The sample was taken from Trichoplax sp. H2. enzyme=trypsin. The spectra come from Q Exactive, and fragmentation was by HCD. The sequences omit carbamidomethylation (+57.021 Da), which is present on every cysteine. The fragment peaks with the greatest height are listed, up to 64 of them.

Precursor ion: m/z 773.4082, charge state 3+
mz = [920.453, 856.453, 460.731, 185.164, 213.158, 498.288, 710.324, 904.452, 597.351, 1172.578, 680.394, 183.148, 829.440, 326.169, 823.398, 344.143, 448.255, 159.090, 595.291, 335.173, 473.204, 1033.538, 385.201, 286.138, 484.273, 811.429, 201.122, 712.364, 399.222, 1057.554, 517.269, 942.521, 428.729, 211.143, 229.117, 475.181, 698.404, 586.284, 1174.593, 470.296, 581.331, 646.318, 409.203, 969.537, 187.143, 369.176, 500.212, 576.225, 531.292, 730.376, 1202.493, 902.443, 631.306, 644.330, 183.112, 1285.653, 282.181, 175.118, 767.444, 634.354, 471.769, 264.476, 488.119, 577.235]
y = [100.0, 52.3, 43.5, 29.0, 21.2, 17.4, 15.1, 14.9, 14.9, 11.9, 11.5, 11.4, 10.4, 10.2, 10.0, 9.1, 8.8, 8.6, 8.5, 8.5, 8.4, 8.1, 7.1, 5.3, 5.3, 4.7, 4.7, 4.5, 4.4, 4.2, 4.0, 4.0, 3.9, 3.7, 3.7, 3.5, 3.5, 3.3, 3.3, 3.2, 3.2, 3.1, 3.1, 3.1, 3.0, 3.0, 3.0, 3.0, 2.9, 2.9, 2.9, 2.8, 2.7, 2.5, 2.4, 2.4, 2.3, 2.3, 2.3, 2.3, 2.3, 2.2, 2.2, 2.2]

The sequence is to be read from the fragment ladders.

Precursor (3+) at m/z 773.4082: neutral mass 2317.203 Da.

Start at 19.018 (water plus a proton) and follow the y series from the C-terminus:
y ion 335.173: +316.155 = residues not identified by this step
y ion 448.255: +113.082 = L/I
y ion 595.291: +147.036 = M(+15.99)
y ion 710.324: +115.033 = D
y ion 823.398: +113.074 = L/I
y ion 920.453: +97.055 = P
y ion 1033.538: +113.085 = L/I
From the final y ion to the whole peptide (MH+): 1284.67 = residues not identified by this step

Reading the b ions from the N-terminus, with a proton (1.007) as the start:
b2 213.158: +212.151 = a gap (could be L/I + V, in either order)
b ion 498.288: +285.130 = a gap (could be E + R, or V + W, in either order)
b ion 597.351: +99.063 = V
b ion 698.404: +101.053 = T
b ion 829.440: +131.036 = M
b ion 942.521: +113.081 = L/I
b ion 1057.554: +115.033 = D
b ion 1172.578: +115.024 = D
b ion 1285.653: +113.075 = L/I

Putting the steps together: [212.151 Da][285.130 Da]VTMLDDLLPLDM(ox)L[316.155 Da]. This is not a full sequence. L stands for leucine or isoleucine, which have the same mass.

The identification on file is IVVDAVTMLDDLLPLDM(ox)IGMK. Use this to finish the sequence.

IV accounts for the 212.151 gap (calc. 212.152).
VDA accounts for the 285.130 gap (calc. 285.132).
GMK accounts for the 316.155 gap (calc. 316.157).
The peptide's calculated mass is 2317.198 Da.

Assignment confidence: almost certain
Assignments:
* 183.112 = VT-H2O internal
* 183.148 = LP-CO internal
* 185.164 = a2+
* 201.122 = VT internal
* 211.143 = LP internal
* 213.158 = b2+
* 229.117 = LD internal
* 286.138 = VDA internal
* 326.169 = PLD internal
* 335.173 = y3+
* 344.143 = LDD internal
* 428.729 = y8-CH4SO++
* 448.255 = y4+
* 460.731 = y8++
* 470.296 = a5+
* 473.204 = PLDM(ox) internal
* 475.181 = MLDD internal
* 498.288 = b5+
* 517.269 = y9++
* 531.292 = y5-CH4SO+
* 586.284 = PLDM(ox)I internal
* 595.291 = y5+
* 597.351 = b6+
* 646.318 = y6-CH4SO+
* 680.394 = b7-H2O+
* 698.404 = b7+
* 710.324 = y6+
* 811.429 = b8-H2O+
* 823.398 = y7+
* 829.440 = b8+
* 856.453 = y8-CH4SO+
* 902.443 = y8-H2O+
* 920.453 = y8+
* 942.521 = b9+
* 969.537 = y9-CH4SO+
* 1033.538 = y9+
* 1057.554 = b10+
* 1172.578 = b11+
* 1285.653 = b12+